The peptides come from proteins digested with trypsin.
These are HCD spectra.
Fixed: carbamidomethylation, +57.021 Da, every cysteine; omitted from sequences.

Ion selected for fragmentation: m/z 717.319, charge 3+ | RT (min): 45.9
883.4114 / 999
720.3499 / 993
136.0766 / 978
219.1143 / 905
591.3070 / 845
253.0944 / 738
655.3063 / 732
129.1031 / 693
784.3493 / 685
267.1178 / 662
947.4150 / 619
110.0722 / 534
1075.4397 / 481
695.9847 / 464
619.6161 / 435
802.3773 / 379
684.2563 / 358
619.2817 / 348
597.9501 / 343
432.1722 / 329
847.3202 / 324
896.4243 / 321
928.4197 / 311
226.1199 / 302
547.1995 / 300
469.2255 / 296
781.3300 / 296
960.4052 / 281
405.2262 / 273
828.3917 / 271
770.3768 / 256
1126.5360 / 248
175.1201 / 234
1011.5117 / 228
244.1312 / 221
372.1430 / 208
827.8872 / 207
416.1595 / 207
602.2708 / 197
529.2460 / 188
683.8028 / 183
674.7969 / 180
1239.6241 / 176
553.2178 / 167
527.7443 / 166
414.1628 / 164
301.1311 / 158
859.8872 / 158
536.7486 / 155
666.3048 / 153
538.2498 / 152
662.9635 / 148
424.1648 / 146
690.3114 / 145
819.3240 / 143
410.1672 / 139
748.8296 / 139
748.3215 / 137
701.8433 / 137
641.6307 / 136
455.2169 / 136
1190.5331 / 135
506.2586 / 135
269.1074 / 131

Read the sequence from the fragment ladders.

For precursor m/z 717.319 and charge 3+: neutral mass 2148.935 Da.

y ladder as read from the C-terminus, with water plus a proton (19.018) as the base:
y1 175.1201: +156.1023 = R
y3 469.2255: +294.1054 = a gap that fits F + M(+15.99), or M + Y (order open)
y4 655.3063: +186.0808 = W
y5 784.3493: +129.0430 = E
y6 947.4150: +163.0657 = Y
y8 1190.5331: +243.1181 = a gap that fits D + K, or G + W, or R + S (order open)
What is left from the last y ion to MH+: 959.41 = unidentified residues

b series from the N-terminal end, starting value H+ (1.007):
b? 432.1722: +431.1649 = unidentified residues
b? 547.1995: +115.0273 = D
b? 684.2563: +137.0568 = H
b? 847.3202: +163.0639 = Y
b? 960.4052: +113.0850 = L/I
b? 1075.4397: +115.0345 = D

From b 1075.4397, y 947.4150 and the neutral mass: 128.10 = K

These steps get as far as <431.1649>DHYLDKYEW<294.1054>R, leaving the gaps open. Any L could be I.

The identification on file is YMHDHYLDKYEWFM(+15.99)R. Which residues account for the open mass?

Gap 431.1649 -> YMH (431.163)
Gap 294.1054 -> FM(+15.99) (294.104)
The whole peptide comes to 2148.919 Da, against 2148.935 measured.

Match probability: 99%
Identified fragments:
* 175.12 = y1 +R
* 469.23 = y3 +FM(+15.99)
* 655.31 = y4 +W
* 784.35 = y5 +E
* 947.42 = y6 +Y
* 1190.53 = y8 +DK
* 802.38 = y11++ +HYL
* 859.89 = y12++ +D
* 928.42 = y13++ +H
* 619.28 = y13+++
* 662.96 = y14+++ +M
* 432.17 = b3 +YMH
* 547.20 = b4 +D
* 684.26 = b5 +H
* 847.32 = b6 +Y
* 424.16 = b6++
* 960.41 = b7 +L
* 1075.44 = b8 +D
* 602.27 = b9++ +K
* 683.80 = b10++ +Y
* 748.32 = b11++ +E
* 405.23 = y3-CH4SO
* 591.31 = y4-CH4SO
* 720.35 = y5-CH4SO
* 883.41 = y6-CH4SO
* 1011.51 = y7-CH4SO
* 529.25 = y7-H2O++
* 1126.54 = y8-CH4SO
* 1239.62 = y9-CH4SO
* 770.38 = y11-CH4SO++
* 827.89 = y12-CH4SO++
* 896.42 = y13-CH4SO++
* 414.16 = b3-H2O
* 674.80 = b10-H2O++
* 267.12 = a2
* 819.32 = a6
* 695.98 = precursor-CH4SO+++
* 244.13 = int. DK
* 253.09 = int. HD
* 269.11 = int. MH
* 301.13 = int. HY
* 416.16 = int. DHY
* 553.22 = int. HDHY
* 110.07 = immonium H
* 136.08 = immonium Y
* 619.62 = y13+++ isotope
* 748.83 = b11++ isotope
* 828.39 = y12-CH4SO++ isotope